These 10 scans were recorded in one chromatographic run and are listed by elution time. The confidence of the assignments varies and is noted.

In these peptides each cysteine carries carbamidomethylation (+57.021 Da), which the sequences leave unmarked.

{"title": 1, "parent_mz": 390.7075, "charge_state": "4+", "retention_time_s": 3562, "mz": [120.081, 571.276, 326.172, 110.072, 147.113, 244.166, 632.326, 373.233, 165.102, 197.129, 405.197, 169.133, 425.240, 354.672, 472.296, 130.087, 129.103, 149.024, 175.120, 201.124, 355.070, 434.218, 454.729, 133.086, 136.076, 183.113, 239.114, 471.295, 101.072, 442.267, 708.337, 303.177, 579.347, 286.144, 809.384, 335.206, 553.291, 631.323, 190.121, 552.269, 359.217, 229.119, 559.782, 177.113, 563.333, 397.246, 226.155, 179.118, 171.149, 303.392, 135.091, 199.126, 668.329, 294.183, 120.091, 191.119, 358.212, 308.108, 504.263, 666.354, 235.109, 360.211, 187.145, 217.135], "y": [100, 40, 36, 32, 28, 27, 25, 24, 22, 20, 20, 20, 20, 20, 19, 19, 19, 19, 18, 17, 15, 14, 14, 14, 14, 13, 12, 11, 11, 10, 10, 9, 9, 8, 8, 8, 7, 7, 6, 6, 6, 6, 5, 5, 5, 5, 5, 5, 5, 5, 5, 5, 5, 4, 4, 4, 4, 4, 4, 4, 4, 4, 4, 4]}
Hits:
1. PVEVQVVTHHMQR [0.99]
Molecular formula: C67H110N22O19S
Cleavages seen: 11 of 12
Organism: Homo sapiens
Peaks accounted for: 571.276 [y4], 326.172 [b3], 110.072 [immonium H], 197.129 [b2], 405.197 [y6^2], 169.133 [a2], 425.240 [b4], 354.672 [y5^2], 175.120 [y1], 434.218 [y3], 454.729 [y7^2], 101.072 [immonium Q], 708.337 [y5], 303.177 [y2], 286.144 [y4^2], 809.384 [y6], 553.291 [b5], 559.782 [y9-NH3^2], 397.246 [a4], 179.118 [b2-H2O], 504.263 [y8^2]

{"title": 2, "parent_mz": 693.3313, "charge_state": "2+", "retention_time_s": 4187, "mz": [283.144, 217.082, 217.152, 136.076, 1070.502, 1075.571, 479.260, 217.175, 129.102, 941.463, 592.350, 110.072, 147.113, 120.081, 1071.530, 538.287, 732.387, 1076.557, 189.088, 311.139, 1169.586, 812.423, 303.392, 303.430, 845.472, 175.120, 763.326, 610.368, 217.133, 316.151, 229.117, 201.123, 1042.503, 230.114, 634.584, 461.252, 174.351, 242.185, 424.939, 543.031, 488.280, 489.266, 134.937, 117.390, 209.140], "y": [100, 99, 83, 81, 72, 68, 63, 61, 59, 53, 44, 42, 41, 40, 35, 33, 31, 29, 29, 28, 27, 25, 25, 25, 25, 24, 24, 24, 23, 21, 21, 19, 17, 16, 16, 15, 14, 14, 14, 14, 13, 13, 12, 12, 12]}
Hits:
1. SEVEEN(-nh3)GAVEIAR [0.70]
2. other [0.30]
Peaks accounted for: 217.082 [b2], 1070.502 [y10], 941.463 [y9], 189.088 [a2], 1169.586 [y11], 812.423 [y8], 175.120 [y1], 316.151 [b3], 488.280 [y4]

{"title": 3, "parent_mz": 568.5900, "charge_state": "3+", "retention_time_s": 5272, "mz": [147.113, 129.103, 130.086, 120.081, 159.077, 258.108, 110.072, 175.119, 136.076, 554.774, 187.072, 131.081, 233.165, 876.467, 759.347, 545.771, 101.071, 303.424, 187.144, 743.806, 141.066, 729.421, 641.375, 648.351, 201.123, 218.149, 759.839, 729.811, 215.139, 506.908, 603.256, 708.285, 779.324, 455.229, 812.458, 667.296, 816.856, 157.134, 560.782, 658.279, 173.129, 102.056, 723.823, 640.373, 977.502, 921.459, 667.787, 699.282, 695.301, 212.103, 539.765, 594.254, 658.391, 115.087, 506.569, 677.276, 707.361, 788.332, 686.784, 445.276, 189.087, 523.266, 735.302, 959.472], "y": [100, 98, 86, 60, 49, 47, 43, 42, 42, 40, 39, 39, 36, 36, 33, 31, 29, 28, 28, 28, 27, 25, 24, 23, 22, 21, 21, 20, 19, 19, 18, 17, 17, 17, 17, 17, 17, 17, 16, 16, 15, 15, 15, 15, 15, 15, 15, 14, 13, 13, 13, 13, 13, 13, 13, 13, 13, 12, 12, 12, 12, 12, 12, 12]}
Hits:
1. ADALQAGASQFETSAAK plus a calcium ion in place of two protons (+37.947 Da), site not determined [0.40]
2. other [0.60]
Peaks accounted for: 147.113 [y1], 129.103 [y1-H2O], 130.086 [y1-NH3], 120.081 [immonium F], 159.077 [a2], 258.108 [b3], 187.072 [b2], 759.347 [y15^2], 101.071 [immonium Q], 201.123 [y2-NH3], 218.149 [y2], 506.908 [y15^3 13C], 603.256 [y12^2], 667.296 [y13^2], 816.856 [y16^2], 658.279 [y13-H2O^2], 723.823 [y14^2], 594.254 [y12-H2O^2], 506.569 [y15^3]

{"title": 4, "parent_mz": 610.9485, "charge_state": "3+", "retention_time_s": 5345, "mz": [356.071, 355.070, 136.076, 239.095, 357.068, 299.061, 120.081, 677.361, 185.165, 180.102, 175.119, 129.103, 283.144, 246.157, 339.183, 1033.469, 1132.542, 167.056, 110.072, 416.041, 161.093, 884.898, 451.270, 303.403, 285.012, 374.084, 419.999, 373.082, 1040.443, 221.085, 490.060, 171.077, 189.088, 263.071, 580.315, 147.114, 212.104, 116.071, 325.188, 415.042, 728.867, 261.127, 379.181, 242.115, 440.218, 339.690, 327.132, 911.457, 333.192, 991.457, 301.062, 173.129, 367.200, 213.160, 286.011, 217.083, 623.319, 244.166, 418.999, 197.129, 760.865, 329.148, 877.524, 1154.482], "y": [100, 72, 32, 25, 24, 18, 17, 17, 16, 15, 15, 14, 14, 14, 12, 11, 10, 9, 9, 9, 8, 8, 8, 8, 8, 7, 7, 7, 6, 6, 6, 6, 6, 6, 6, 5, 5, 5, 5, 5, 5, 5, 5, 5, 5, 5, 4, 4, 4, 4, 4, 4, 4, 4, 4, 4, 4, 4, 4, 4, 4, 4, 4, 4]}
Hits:
1. YFDRVDEN(deam)NPEYLR [0.70]
2. other [0.30]
Peaks accounted for: 136.076 [immonium Y], 120.081 [immonium F], 677.361 [y5], 175.119 [y1], 283.144 [a2], 339.183 [y5^2], 451.270 [y3], 1040.443 [b8], 580.315 [y4], 760.865 [y12^2], 1154.482 [b9]

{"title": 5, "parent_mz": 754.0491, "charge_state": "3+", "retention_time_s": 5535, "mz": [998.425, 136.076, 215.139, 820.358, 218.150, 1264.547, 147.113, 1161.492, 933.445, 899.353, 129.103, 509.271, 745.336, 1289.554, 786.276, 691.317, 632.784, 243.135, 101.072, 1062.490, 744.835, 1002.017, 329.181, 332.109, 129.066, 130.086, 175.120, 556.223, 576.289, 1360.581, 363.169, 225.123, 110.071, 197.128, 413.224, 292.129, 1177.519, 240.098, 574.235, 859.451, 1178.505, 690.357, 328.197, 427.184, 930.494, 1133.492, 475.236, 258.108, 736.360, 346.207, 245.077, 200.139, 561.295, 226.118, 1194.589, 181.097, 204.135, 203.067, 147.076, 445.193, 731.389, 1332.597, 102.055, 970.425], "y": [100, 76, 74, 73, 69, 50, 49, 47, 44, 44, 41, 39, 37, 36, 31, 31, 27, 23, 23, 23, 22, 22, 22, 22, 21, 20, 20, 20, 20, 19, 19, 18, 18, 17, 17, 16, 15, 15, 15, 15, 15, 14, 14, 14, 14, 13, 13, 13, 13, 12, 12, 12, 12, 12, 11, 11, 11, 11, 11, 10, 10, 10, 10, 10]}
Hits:
1. EQPQHPLHVTYAGAAVDELGK [0.90]
Molecular formula: C100H154N28O32
Cleavages seen: 8 of 20
Organism: Homo sapiens
Peaks accounted for: 136.076 [immonium Y], 147.113 [y1], 129.103 [y1-H2O], 101.072 [immonium Q], 1002.017 [y19^2], 130.086 [y1-NH3], 110.071 [immonium H], 240.098 [b2-H2O], 859.451 [y9], 930.494 [y10], 475.236 [b8-H2O^2], 258.108 [b2], 561.295 [y5], 1194.589 [y12], 204.135 [y2], 731.389 [y7], 102.055 [a1]

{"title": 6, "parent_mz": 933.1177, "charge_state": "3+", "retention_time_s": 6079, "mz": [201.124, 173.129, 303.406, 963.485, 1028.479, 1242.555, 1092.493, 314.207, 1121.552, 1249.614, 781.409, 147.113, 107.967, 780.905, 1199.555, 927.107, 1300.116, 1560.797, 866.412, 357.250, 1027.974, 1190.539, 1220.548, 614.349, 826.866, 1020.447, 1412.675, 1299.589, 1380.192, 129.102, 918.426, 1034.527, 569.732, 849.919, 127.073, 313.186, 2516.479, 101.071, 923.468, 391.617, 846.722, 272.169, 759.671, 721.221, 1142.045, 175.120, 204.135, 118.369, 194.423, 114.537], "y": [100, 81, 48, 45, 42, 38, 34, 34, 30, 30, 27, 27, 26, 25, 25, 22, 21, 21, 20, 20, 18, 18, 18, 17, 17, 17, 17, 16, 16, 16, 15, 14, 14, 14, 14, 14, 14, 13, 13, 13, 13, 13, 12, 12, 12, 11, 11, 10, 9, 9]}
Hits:
1. SLLSNVEGDNAVPMQHNNRPTQPLK with a calcium ion in place of two protons (+37.947 Da); the site is not settled [0.40]
2. other [0.60]
Peaks accounted for: 201.124 [b2], 173.129 [a2], 1028.479 [y18^2 13C], 1242.555 [y22^2], 1092.493 [y19^2], 314.207 [b3], 781.409 [y13^2 13C], 147.113 [y1], 780.905 [y13^2], 927.107 [parent-H2O^3], 1560.797 [y13], 866.412 [y23^3], 357.250 [y3], 1027.974 [y18^2], 1190.539 [y21-NH3^2], 614.349 [b6], 129.102 [y1-H2O], 101.071 [immonium Q], 1142.045 [y20^2]

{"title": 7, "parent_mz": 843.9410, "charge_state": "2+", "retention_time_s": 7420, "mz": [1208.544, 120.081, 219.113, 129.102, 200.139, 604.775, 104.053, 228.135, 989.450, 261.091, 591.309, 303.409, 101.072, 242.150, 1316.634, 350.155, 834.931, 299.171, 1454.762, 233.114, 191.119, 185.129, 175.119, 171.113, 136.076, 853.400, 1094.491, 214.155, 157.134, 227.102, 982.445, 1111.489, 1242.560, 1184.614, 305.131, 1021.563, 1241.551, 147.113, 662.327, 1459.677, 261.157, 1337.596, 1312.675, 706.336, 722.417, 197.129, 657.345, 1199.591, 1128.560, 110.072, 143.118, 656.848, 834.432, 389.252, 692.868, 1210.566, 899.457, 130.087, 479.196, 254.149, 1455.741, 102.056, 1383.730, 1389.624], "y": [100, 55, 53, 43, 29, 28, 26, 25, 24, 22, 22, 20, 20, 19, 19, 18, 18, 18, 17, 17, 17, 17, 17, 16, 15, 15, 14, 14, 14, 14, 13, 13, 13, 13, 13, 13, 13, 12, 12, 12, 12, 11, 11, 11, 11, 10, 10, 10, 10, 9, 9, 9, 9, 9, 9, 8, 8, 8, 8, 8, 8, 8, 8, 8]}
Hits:
1. LASTLVHLGEYQAAVD [0.80]
2. other [0.20]
Peaks accounted for: 101.072 [immonium Q], 834.931 [parent-H2O^2], 1454.762 [b14], 233.114 [y2], 185.129 [b2], 136.076 [immonium Y], 157.134 [a2], 1184.614 [b11], 1021.563 [b10], 1312.675 [b12], 722.417 [b7], 657.345 [b12^2 13C], 110.072 [immonium H], 656.848 [b12^2], 254.149 [b3-H2O], 102.056 [immonium E], 1383.730 [b13]

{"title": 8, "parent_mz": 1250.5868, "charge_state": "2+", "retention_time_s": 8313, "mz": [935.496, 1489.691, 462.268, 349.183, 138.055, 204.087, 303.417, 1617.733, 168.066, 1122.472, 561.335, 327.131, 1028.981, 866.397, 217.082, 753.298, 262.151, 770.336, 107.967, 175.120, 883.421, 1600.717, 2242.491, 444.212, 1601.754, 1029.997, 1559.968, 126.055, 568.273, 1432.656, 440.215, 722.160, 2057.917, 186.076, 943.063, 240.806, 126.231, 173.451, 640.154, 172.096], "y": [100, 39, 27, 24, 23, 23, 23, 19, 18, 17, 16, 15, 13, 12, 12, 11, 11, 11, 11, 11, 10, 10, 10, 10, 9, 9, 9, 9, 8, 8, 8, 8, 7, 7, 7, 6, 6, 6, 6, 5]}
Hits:
1. TDLNPDNLQGGD(-h2o)DLDPNYVLSSR [0.30]
2. TDLNPDNLQGGDD(-h2o)LDPNYVLSSR [0.30]
3. TDLNPDNLQGGDDLD(-h2o)PNYVLSSR [0.30]
Localization is not certain.
Organism: Homo sapiens
Peaks accounted for, taking the likeliest candidate: 935.496 [y8], 1489.691 [y14], 462.268 [y4], 349.183 [y3], 1617.733 [y15], 561.335 [y5], 327.131 [internal NPD], 1028.981 [y19^2], 866.397 [b8-NH3], 217.082 [b2], 753.298 [b7-NH3], 262.151 [y2], 770.336 [b7], 175.120 [y1], 883.421 [b8], 1600.717 [y15-NH3], 444.212 [b4], 568.273 [internal PDNLQ], 1432.656 [y13], 440.215 [internal DLNP]

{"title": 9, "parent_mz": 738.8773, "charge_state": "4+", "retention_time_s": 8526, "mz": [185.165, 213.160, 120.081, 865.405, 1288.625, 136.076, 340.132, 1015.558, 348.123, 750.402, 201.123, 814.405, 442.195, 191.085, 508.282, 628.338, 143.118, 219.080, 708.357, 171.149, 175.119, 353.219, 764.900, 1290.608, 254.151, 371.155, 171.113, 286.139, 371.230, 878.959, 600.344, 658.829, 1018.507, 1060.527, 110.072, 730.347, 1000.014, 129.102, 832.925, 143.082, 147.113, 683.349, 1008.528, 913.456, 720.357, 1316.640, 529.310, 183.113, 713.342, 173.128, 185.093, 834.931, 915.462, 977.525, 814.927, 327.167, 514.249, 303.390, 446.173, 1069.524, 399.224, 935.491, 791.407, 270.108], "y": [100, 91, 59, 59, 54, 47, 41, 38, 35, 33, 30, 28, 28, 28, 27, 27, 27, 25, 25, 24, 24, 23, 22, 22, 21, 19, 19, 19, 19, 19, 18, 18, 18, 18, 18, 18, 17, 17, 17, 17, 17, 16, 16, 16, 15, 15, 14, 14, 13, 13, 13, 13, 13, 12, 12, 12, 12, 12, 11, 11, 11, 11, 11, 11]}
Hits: none found

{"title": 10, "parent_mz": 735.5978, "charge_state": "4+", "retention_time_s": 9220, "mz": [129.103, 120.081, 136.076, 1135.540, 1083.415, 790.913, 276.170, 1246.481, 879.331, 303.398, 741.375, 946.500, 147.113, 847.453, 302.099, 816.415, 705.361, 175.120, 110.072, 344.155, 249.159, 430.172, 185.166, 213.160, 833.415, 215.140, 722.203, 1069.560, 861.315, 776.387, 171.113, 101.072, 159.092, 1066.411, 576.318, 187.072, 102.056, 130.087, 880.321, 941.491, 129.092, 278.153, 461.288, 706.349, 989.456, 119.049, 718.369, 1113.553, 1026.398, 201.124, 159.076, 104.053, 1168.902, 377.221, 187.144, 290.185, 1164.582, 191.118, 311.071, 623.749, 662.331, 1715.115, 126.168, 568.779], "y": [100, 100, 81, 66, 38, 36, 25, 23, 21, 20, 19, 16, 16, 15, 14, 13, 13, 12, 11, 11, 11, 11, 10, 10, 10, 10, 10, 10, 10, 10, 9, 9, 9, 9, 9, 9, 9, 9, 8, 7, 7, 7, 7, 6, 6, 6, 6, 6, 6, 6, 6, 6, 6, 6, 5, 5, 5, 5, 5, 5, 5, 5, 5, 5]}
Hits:
1. EYHYGNN(deam)FGYIVAFKPFDGEEWKK [0.55]
2. EYHYGN(deam)NFGYIVAFKPFDGEEWKK [0.35]
Localization is not certain.
Organism: Homo sapiens
Peaks accounted for, taking the likeliest candidate: 129.103 [y1-H2O], 120.081 [immonium F], 136.076 [immonium Y], 1135.540 [y9], 1083.415 [b9], 790.913 [y13^2], 276.170 [internal FK], 1246.481 [b10], 879.331 [b7], 741.375 [y12^2], 147.113 [y1], 847.453 [y14^2], 302.099 [internal DGE], 110.072 [immonium H], 430.172 [b3], 185.166 [internal IV-CO], 213.160 [internal IV], 861.315 [b7-H2O], 776.387 [y6], 171.113 [internal VA], 159.092 [immonium W], 187.072 [internal GE], 102.056 [a1], 130.087 [y1-NH3], 461.288 [y3], 1026.398 [b8], 159.076 [internal GE-CO], 623.749 [b10^2]

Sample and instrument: The sample was prepared from Homo sapiens. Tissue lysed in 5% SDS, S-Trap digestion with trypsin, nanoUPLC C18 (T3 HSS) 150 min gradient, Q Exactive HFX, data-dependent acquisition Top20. Sample conditions: material: brain tissue; clinical group: idiopathic Parkinson's disease. The digest was prepared with trypsin. Precursors were fragmented using HCD.